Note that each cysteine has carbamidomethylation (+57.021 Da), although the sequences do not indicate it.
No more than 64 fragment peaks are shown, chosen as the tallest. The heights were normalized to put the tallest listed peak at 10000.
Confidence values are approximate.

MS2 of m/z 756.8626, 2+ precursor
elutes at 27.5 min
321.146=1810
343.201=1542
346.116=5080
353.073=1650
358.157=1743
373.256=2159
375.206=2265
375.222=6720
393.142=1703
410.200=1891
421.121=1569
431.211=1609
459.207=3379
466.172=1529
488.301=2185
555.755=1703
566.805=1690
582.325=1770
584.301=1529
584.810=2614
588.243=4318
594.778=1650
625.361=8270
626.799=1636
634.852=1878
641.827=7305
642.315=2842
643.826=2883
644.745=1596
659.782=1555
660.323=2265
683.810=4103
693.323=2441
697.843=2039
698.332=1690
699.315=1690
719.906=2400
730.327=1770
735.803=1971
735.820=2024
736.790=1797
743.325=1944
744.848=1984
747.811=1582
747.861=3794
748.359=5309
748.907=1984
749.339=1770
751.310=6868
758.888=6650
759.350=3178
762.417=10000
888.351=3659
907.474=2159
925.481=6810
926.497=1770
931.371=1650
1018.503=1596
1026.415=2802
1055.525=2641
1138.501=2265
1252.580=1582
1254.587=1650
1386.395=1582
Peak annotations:
375.22: y3
488.30: y4
625.36: y5
762.42: y6
925.48: y7
584.30: y9^2+
641.83: y10^2+
346.12: b3
459.21: b4
588.24: b5
751.31: b6
888.35: b7
1138.50: b9
683.81: b11^2+
907.47: y7-H2O
697.84: y11-NH3^2+
431.21: a4
747.86: p-H2O^2+
748.36: p-NH3^2+
358.16: EDL internal
Match: TEDLEYHHLLDK 0.99
Modified residues: none | Share of listed intensity explained: 50% | Measured neutral mass: 1511.711 Da | Peptide ends: one end was not made by the enzyme | Stretches of unproven order: T1-E2, L10-D11

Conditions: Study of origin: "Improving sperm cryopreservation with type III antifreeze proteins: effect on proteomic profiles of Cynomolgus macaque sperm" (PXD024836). Sample details: organism: Macaca fascicularis; material: sperm. The peptides result from digestion with trypsin. Instrument of acquisition: timsTOF Pro.